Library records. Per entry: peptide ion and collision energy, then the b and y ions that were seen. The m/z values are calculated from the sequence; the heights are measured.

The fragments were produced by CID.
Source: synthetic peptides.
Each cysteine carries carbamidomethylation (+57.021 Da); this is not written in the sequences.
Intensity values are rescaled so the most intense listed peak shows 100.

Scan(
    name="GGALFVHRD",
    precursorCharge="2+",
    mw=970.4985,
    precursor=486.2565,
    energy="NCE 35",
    peakList=[
    (186.087, 17, "b3+"),
    (290.146, 27, "y2+"),
    (299.171, 17, "b4+"),
    (337.174, 11, "y5++"),
    (393.716, 39, "y6++"),
    (419.738, 68, "b8++"),
    (427.205, 68, "y3+"),
    (429.235, 41, "y7++"),
    (446.240, 23, "b5+"),
    (457.746, 10, "y8++"),
    (526.273, 82, "y4+"),
    (545.308, 12, "b6+"),
    (673.342, 100, "y5+"),
    (682.367, 21, "b7+"),
    (786.426, 7, "y6+"),
    (838.468, 1, "b8+"),
    (857.463, 1, "y7+")
]
)

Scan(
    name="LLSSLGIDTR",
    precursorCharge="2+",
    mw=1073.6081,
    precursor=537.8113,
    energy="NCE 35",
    peakList=[
    (227.175, 28, "b2+"),
    (276.167, 32, "y2+"),
    (314.207, 7, "b3+"),
    (337.695, 2, "y6++"),
    (391.194, 18, "y3+"),
    (401.239, 7, "b4+"),
    (424.727, 6, "y8++"),
    (481.269, 4, "y9++"),
    (504.278, 13, "y4+"),
    (514.324, 33, "b5+"),
    (561.299, 97, "y5+"),
    (571.345, 5, "b6+"),
    (674.383, 14, "y6+"),
    (684.429, 8, "b7+"),
    (761.415, 15, "y7+"),
    (799.456, 15, "b8+"),
    (848.447, 100, "y8+"),
    (900.504, 1, "b9+"),
    (961.531, 2, "y9+")
]
)

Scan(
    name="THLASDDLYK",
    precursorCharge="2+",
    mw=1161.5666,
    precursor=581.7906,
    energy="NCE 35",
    peakList=[
    (239.114, 41, "b2+"),
    (310.176, 3, "y2+"),
    (352.198, 33, "b3+"),
    (423.260, 15, "y3+"),
    (510.267, 2, "b5+"),
    (531.267, 24, "y9++"),
    (538.287, 7, "y4+"),
    (625.294, 5, "b6+"),
    (653.314, 3, "y5+"),
    (740.321, 27, "b7+"),
    (811.383, 63, "y7+"),
    (853.405, 5, "b8+"),
    (924.467, 100, "y8+"),
    (1016.468, 6, "b9+")
]
)

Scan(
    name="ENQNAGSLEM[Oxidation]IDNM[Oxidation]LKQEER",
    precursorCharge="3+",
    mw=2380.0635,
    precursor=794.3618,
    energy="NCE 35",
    peakList=[
    (532.264, 3, "y8++"),
    (557.231, 3, "b5+"),
    (561.263, 1, "y4+"),
    (589.777, 6, "y9++"),
    (646.319, 2, "y10++"),
    (701.285, 1, "b7+"),
    (719.837, 6, "y11++"),
    (784.358, 17, "y12++"),
    (840.900, 16, "y13++"),
    (884.416, 13, "y14++"),
    (912.927, 100, "y15++"),
    (948.445, 23, "y16++"),
    (949.477, 10, "y7+"),
    (1005.467, 27, "y17++"),
    (1069.496, 6, "y18++")
]
)

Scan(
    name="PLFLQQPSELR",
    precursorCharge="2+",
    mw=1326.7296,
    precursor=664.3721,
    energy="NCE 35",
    peakList=[
    (211.144, 12, "b2+"),
    (288.203, 14, "y2+"),
    (358.213, 29, "b3+"),
    (417.246, 3, "y3+"),
    (429.227, 3, "y7++"),
    (471.297, 16, "b4+"),
    (504.278, 3, "y4+"),
    (559.304, 11, "y9++"),
    (599.355, 27, "b5+"),
    (601.330, 100, "y5+"),
    (615.846, 6, "y10++"),
    (727.414, 39, "b6+"),
    (729.389, 60, "y6+"),
    (824.466, 2, "b7+"),
    (857.448, 62, "y7+"),
    (911.499, 7, "b8+"),
    (970.532, 36, "y8+"),
    (1040.541, 11, "b9+"),
    (1117.600, 43, "y9+"),
    (1153.625, 4, "b10+"),
    (1230.684, 2, "y10+")
]
)

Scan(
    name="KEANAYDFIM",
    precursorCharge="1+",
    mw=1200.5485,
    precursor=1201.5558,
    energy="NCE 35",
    peakList=[
    (443.225, 2, "b4+"),
    (514.262, 4, "b5+"),
    (677.325, 11, "b6+"),
    (792.352, 33, "b7+"),
    (939.421, 26, "b8+"),
    (1052.505, 100, "b9+")
]
)

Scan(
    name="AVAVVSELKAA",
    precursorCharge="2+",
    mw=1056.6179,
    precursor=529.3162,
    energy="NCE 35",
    peakList=[
    (161.092, 15, "y2+"),
    (171.113, 5, "b2+"),
    (242.150, 9, "b3+"),
    (289.187, 11, "y3+"),
    (341.218, 23, "b4+"),
    (402.271, 8, "y4+"),
    (440.287, 33, "b5+"),
    (444.263, 5, "y9++"),
    (449.274, 72, "b9++"),
    (484.792, 100, "b10++"),
    (493.798, 7, "y10++"),
    (618.346, 29, "y6+"),
    (656.361, 8, "b7+"),
    (717.414, 29, "y7+"),
    (769.445, 37, "b8+"),
    (816.483, 8, "y8+"),
    (887.520, 16, "y9+"),
    (897.540, 93, "b9+"),
    (968.578, 22, "b10+")
]
)

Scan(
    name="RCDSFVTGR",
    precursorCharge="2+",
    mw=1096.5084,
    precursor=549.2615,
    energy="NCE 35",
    peakList=[
    (175.119, 5, "y1+"),
    (232.140, 2, "y2+"),
    (317.139, 4, "b2+"),
    (333.188, 4, "y3+"),
    (432.257, 74, "y4+"),
    (433.695, 3, "b7++"),
    (471.211, 2, "y8++"),
    (519.198, 6, "b4+"),
    (579.325, 4, "y5+"),
    (666.357, 100, "y6+"),
    (765.335, 31, "b6+"),
    (781.384, 15, "y7+"),
    (866.383, 13, "b7+"),
    (923.404, 16, "b8+"),
    (941.415, 23, "y8+")
]
)

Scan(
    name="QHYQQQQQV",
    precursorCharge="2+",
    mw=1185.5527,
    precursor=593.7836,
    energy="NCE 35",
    peakList=[
    (246.145, 15, "y2+"),
    (266.125, 5, "b2+"),
    (374.203, 8, "y3+"),
    (429.188, 2, "b3+"),
    (471.215, 16, "b7++"),
    (502.262, 12, "y4+"),
    (535.244, 100, "b8++"),
    (557.247, 8, "b4+"),
    (630.321, 11, "y5+"),
    (685.305, 16, "b5+"),
    (758.379, 1, "y6+"),
    (813.364, 26, "b6+"),
    (921.442, 10, "y7+"),
    (941.422, 35, "b7+")
]
)

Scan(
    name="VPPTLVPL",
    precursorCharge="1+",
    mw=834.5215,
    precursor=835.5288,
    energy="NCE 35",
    peakList=[
    (508.313, 15, "b5+"),
    (607.381, 100, "b6+"),
    (704.434, 1, "b7+"),
    (736.460, 1, "y7+")
]
)